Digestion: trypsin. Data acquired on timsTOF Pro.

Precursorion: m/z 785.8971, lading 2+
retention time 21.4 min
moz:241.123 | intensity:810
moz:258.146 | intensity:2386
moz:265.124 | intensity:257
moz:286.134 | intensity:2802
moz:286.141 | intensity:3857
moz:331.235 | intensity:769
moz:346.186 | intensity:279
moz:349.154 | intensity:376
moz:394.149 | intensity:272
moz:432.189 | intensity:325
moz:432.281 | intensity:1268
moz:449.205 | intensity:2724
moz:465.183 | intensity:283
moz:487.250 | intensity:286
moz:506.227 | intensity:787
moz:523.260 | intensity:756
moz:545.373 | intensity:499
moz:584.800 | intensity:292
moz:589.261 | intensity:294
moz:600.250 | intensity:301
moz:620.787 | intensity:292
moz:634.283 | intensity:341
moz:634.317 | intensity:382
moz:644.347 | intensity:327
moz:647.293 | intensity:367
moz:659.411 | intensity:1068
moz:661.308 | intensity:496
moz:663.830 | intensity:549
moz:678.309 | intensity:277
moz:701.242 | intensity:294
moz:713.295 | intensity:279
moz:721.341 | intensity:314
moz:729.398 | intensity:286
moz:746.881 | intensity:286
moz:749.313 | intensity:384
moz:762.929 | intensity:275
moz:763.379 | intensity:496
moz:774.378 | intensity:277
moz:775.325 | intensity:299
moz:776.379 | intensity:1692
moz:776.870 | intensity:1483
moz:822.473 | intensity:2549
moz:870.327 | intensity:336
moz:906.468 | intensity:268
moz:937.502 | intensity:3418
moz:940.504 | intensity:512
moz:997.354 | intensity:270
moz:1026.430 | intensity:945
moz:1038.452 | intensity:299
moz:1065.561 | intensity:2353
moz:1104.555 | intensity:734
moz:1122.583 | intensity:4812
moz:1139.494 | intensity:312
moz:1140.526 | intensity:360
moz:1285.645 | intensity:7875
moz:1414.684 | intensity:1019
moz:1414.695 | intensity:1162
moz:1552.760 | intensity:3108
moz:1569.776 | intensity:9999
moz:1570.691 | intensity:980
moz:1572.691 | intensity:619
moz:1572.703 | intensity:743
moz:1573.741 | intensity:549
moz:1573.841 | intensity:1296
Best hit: [Carbamidomethyl]-VEYGQDYNITAIK
Chance of being right: 85%
Bonds covered: 10 of 12
Taxon: Plasmodium berghei
Measured neutral mass: 1569.780 Da
Order not shown by the fragments: A11-K13
Fragment ions:
moz:241.123 | intensity:810 | annotation:unknown
moz:258.146 | intensity:2386 | annotation:a2
moz:265.124 | intensity:257 | annotation:unknown
moz:286.134 | intensity:2802 | annotation:unknown
moz:286.141 | intensity:3857 | annotation:b2
moz:331.235 | intensity:769 | annotation:y3
moz:346.186 | intensity:279 | annotation:unknown
moz:349.154 | intensity:376 | annotation:YGQ internal
moz:394.149 | intensity:272 | annotation:unknown
moz:432.189 | intensity:325 | annotation:unknown
moz:432.281 | intensity:1268 | annotation:y4
moz:449.205 | intensity:2724 | annotation:b3
moz:465.183 | intensity:283 | annotation:unknown
moz:487.250 | intensity:286 | annotation:unknown
moz:506.227 | intensity:787 | annotation:b4
moz:523.260 | intensity:756 | annotation:unknown
moz:545.373 | intensity:499 | annotation:y5
moz:584.800 | intensity:292 | annotation:unknown
moz:589.261 | intensity:294 | annotation:unknown
moz:600.250 | intensity:301 | annotation:unknown
moz:620.787 | intensity:292 | annotation:unknown
moz:634.283 | intensity:341 | annotation:b5
moz:634.317 | intensity:382 | annotation:y11-H2O++
moz:644.347 | intensity:327 | annotation:unknown
moz:647.293 | intensity:367 | annotation:unknown
moz:659.411 | intensity:1068 | annotation:y6
moz:661.308 | intensity:496 | annotation:unknown
moz:663.830 | intensity:549 | annotation:unknown
moz:678.309 | intensity:277 | annotation:unknown
moz:701.242 | intensity:294 | annotation:unknown
moz:713.295 | intensity:279 | annotation:unknown
moz:721.341 | intensity:314 | annotation:unknown
moz:729.398 | intensity:286 | annotation:unknown
moz:746.881 | intensity:286 | annotation:unknown
moz:749.313 | intensity:384 | annotation:b6
moz:762.929 | intensity:275 | annotation:unknown
moz:763.379 | intensity:496 | annotation:unknown
moz:774.378 | intensity:277 | annotation:unknown
moz:775.325 | intensity:299 | annotation:unknown
moz:776.379 | intensity:1692 | annotation:unknown
moz:776.870 | intensity:1483 | annotation:unknown
moz:822.473 | intensity:2549 | annotation:y7
moz:870.327 | intensity:336 | annotation:unknown
moz:906.468 | intensity:268 | annotation:unknown
moz:937.502 | intensity:3418 | annotation:y8
moz:940.504 | intensity:512 | annotation:unknown
moz:997.354 | intensity:270 | annotation:unknown
moz:1026.430 | intensity:945 | annotation:b8
moz:1038.452 | intensity:299 | annotation:unknown
moz:1065.561 | intensity:2353 | annotation:y9
moz:1104.555 | intensity:734 | annotation:unknown
moz:1122.583 | intensity:4812 | annotation:y10
moz:1139.494 | intensity:312 | annotation:b9
moz:1140.526 | intensity:360 | annotation:unknown
moz:1285.645 | intensity:7875 | annotation:y11
moz:1414.684 | intensity:1019 | annotation:y12
moz:1414.695 | intensity:1162 | annotation:unknown
moz:1552.760 | intensity:3108 | annotation:unknown
moz:1569.776 | intensity:9999 | annotation:unknown
moz:1570.691 | intensity:980 | annotation:unknown
moz:1572.691 | intensity:619 | annotation:unknown
moz:1572.703 | intensity:743 | annotation:unknown
moz:1573.741 | intensity:549 | annotation:unknown
moz:1573.841 | intensity:1296 | annotation:unknown